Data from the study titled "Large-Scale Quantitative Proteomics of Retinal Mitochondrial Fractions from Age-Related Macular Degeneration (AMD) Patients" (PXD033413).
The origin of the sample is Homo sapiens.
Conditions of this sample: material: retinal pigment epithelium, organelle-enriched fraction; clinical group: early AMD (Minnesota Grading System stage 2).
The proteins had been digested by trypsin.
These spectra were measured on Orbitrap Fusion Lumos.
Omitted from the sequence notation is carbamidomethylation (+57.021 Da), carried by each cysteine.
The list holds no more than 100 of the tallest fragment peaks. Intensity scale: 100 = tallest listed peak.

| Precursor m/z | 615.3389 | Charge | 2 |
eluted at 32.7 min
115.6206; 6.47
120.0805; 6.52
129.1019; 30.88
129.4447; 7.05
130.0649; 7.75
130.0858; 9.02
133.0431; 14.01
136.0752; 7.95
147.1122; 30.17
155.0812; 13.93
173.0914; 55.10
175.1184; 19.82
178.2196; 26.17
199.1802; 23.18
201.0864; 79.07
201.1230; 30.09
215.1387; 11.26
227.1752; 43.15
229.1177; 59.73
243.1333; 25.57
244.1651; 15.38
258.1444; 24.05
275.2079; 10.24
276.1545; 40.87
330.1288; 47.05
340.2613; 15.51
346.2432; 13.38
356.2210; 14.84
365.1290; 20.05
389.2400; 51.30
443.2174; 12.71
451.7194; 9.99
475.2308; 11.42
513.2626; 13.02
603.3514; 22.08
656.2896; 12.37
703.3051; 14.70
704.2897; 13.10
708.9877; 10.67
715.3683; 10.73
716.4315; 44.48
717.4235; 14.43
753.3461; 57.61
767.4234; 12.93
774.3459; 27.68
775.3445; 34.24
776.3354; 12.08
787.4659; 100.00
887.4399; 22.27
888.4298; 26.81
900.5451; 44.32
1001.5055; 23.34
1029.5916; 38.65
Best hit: AEELALEQAKK [0.99]
Modified residues: none
Elemental formula: C53H92N14O19
Monoisotopic mass: 1228.6663 Da
Share of listed intensity explained: 40%
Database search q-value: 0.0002
Protein match: MICOS complex subunit MIC19 (CHCHD3, Q9NX63)
Residues: 67-77
Precursor neutral mass: 1228.663 Da
Specificity: one end was not made by the enzyme
Residues whose order the peaks leave open: A1-E2, E7-Q8
Identified fragments: 129.10 = y1-H2O | 130.09 = y1-NH3 | 147.11 = y1 | 173.09 = a2 | 201.09 = b2 | 275.21 = y2 | 330.13 = b3 | 346.24 = y3 | 443.22 = b4 | 603.35 = y5 | 716.43 = y6 | 787.47 = y7 | 900.55 = y8 | 1029.59 = y9